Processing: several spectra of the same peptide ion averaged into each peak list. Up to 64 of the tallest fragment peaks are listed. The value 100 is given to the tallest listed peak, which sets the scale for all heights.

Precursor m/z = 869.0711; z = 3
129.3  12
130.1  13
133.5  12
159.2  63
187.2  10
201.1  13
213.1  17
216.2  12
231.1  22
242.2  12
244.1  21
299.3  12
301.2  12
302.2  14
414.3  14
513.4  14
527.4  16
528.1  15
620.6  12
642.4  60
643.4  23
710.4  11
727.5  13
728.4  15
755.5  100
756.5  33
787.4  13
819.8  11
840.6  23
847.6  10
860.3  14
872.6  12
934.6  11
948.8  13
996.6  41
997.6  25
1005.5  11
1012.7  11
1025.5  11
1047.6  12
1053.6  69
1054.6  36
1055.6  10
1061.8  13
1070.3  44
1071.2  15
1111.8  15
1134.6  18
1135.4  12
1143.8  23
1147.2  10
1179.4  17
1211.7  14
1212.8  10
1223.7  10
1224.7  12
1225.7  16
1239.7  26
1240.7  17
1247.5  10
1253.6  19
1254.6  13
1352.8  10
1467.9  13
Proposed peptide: RQEVEIIQGWIDQYHQDM[Oxidation]AET
Chance of being right: 99%
PTMs: oxidation on M18
Formula: C112H169N31O39S
Calculated mass: 2604.1915 Da
Backbone bonds with an ion: 14 of 20
Assigned peaks:
m/z 159.2: immonium W
m/z 231.1: y2-H2O
m/z 302.2: y3-H2O
m/z 414.3: b3
m/z 513.4: b4
m/z 527.4: b9^2+
m/z 620.6: b10^2+
m/z 642.4: b5
m/z 643.4: b5 isotope
m/z 710.4: y6
m/z 727.5: a6
m/z 755.5: b6
m/z 756.5: b6 isotope
m/z 840.6: a7
m/z 948.8: b15^2+
m/z 996.6: b8
m/z 997.6: b8 isotope
m/z 1012.7: b16^2+
m/z 1053.6: b9
m/z 1054.6: b9 isotope
m/z 1070.3: b17^2+
m/z 1134.6: b18-H2O^2+
m/z 1143.8: b18^2+
m/z 1179.4: b19^2+
m/z 1239.7: b10
m/z 1240.7: b10 isotope
m/z 1253.6: y10
m/z 1254.6: y10 isotope
m/z 1352.8: b11
m/z 1467.9: b12

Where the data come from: The sample was taken from Zea mays. Fragmentation: HCD. The fragment scans are low resolution (about ±0.5 m/z).